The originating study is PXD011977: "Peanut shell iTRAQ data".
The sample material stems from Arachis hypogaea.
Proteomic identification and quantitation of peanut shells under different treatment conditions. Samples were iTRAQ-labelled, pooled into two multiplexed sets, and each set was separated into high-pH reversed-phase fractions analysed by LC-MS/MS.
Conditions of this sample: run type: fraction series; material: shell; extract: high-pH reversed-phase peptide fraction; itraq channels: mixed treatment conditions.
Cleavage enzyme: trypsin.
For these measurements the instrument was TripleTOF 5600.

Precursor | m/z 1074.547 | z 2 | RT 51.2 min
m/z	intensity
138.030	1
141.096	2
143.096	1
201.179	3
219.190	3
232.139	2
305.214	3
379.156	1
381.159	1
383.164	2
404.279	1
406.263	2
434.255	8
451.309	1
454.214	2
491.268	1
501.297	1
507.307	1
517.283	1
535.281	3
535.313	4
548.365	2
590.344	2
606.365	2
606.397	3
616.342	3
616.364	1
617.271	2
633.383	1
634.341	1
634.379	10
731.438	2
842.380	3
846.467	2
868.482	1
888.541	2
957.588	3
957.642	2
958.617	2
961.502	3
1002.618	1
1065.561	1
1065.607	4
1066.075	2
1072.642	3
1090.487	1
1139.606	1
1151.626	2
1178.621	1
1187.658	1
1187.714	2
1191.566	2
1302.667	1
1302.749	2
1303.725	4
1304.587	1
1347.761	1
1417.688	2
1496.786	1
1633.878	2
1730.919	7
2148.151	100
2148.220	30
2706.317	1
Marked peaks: y2 +GR at 232.139; y10 at 1072.642; y11 +D at 1187.658; y12 +D at 1302.667; b1 +[+304.2054]-E at 434.255; b2 +T at 535.313; b3 +V at 634.379; b4 +P at 731.438; b5 +D at 846.467; b10 at 1417.688; y14-H2O at 1496.786; b2-H2O at 517.283; b3-H2O at 616.364; a1 at 406.263; a2 at 507.307; a3 at 606.365; precursor-H2O^2 at 1065.561; precursor-NH3^2 at 1066.075; precursor at 2148.151; cleaved tag at 305.214
Call: [+304.2054]-ETVPDDDDLLSSILVGR
Estimated confidence: 0.99
PTMs: an iTRAQ 8-plex tag on the N-terminus; Formula: C85[13C]7H154N23[15N]O34; Calculated mass: 2147.1264 Da; Backbone bonds with an ion: 9 of 16